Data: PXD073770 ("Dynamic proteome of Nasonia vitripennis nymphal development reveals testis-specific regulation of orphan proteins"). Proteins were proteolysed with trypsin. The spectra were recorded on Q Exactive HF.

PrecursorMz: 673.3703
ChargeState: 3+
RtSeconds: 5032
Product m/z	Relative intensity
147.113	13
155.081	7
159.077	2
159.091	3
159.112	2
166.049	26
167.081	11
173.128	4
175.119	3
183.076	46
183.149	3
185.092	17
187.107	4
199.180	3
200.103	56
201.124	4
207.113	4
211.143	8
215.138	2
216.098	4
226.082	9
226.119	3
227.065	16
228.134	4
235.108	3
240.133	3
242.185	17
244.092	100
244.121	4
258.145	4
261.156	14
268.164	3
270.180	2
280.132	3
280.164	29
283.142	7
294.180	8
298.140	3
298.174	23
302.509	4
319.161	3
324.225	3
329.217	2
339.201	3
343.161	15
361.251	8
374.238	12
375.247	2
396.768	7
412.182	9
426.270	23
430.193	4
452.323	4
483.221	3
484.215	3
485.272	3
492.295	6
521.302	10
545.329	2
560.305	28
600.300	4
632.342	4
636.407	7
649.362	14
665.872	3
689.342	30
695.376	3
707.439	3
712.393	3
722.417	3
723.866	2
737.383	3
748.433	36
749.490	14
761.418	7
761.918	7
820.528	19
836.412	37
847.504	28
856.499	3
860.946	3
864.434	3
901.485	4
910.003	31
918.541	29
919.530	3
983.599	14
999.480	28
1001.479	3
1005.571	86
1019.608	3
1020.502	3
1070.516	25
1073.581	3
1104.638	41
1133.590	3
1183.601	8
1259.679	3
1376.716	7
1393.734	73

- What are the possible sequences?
  AQPSLKPLIAYFEGELNK (prob. 99%)

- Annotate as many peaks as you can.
  y12: 1393.734
b2: 200.103
b2-NH3: 183.076
y7: 836.412
y16++: 910.003
y6: 689.342
internal PSL-H2O: 280.164
y8: 999.480
y5: 560.305
y9: 1070.516
internal PSLK: 426.270
internal PSL: 298.174
y2: 261.156
y1: 147.113
y3: 374.238
y10: 1183.601
internal PSLKPL: 636.407
y12-NH3: 1376.716
y13++ isotope: 761.918
y13++: 761.418
internal LKPL: 452.323
y16-NH3++: 901.485
b3-NH3: 280.132
b7: 722.417
b10: 1019.608
internal PLI: 324.225
y4-H2O: 485.272
internal SLK: 329.217